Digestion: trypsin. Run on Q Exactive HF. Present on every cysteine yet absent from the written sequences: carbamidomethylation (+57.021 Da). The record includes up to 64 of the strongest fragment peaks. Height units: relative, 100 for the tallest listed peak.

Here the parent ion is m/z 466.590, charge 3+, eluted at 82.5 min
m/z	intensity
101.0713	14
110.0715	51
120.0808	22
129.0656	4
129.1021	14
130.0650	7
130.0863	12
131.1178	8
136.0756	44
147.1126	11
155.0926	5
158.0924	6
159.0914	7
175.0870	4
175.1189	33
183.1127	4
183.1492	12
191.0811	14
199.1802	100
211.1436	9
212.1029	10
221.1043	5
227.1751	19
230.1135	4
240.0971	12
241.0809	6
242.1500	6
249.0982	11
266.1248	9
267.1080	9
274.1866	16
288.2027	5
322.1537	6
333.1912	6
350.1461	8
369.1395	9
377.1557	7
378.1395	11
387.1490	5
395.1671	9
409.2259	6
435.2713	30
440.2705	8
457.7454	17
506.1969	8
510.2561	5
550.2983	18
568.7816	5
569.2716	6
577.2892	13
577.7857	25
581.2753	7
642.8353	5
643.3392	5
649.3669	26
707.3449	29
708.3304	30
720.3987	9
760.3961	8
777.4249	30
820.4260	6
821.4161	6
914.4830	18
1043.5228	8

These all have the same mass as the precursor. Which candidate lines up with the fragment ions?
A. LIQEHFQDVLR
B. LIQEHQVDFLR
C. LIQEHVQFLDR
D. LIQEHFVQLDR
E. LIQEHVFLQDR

Choice B (LIQEHQVDFLR). Matched b and y ions per candidate: 8 for A, 11 for B, 9 for C, 7 for D and 8 for E.

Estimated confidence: high, 99%
Peak labels:
| m/z | ion |
|---|---|
| 101.0713 | imm. Q |
| 110.0715 | imm. H |
| 120.0808 | imm. F |
| 158.0924 | y1-17 |
| 175.1189 | y1 |
| 199.1802 | a2 |
| 227.1751 | b2 |
| 242.1500 | int(IQ) |
| 249.0982 | int(EH-18) |
| 266.1248 | int(HQ) |
| 267.1080 | int(EH) |
| 288.2027 | y2 |
| 377.1557 | int(QEH-18) |
| 395.1671 | int(QEH) |
| 435.2713 | y3 |
| 457.7454 | y7^2 |
| 550.2983 | y4 |
| 577.2892 | y9-18^2 |
| 577.7857 | y9-17^2 |
| 642.8353 | y10^2 |
| 643.3392 | y10^2+i |
| 649.3669 | y5 |
| 760.3961 | y6-17 |
| 777.4249 | y6 |
| 914.4830 | y7 |
| 1043.5228 | y8 |